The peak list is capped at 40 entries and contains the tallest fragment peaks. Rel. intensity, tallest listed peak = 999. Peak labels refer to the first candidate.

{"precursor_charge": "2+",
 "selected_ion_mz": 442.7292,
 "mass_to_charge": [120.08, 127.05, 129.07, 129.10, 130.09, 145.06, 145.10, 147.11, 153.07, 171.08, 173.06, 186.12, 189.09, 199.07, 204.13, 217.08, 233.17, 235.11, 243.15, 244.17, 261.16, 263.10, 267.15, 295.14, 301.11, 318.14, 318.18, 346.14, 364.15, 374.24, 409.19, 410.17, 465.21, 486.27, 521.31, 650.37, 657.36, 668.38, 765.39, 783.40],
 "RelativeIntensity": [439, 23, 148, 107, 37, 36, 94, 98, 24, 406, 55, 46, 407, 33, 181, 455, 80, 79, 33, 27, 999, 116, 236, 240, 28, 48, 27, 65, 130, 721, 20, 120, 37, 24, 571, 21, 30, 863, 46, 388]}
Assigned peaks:
m/z 147.11: y1
m/z 204.13: y2
m/z 261.16: y3
m/z 374.24: y4
m/z 521.31: y5
m/z 668.38: y6
m/z 783.40: y7
m/z 217.08: b2
m/z 364.15: b3
m/z 129.10: y1-18
m/z 130.09: y1-17
m/z 186.12: y2-18
m/z 243.15: y3-18
m/z 765.39: y7-18
m/z 199.07: b2-18
m/z 346.14: b3-18
m/z 189.09: a2
m/z 235.11: internal-DF-28
m/z 263.10: internal-DF
m/z 267.15: internal-FF-28
m/z 295.14: internal-FF
m/z 318.18: internal-FIG
m/z 410.17: internal-DFF
m/z 120.08: imm. F
Best match: TDFFIGGK
Assignment confidence: secure, 99%
Formula: C42H61N9O12
Error: -0.1 ppm
Explained intensity: 85%
Cleavages seen: 7 of 7
Protein: Nuclear migration protein nudC (LOC113494922, A0A7E5VLS0)
Location: 38-45

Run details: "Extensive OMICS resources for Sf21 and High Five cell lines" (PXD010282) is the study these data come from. The study covers Spodoptera frugiperda and Trichoplusia ni. Sample details: strain: High Five; material: cells; extract: tryptic peptides, high pH reversed-phase prefractionated; method: MaxQuant Andromeda peak list, HCD FTMS. The protease here was trypsin. Fragment m/z values are singly charged equivalents where a charge could be assigned, and as recorded otherwise.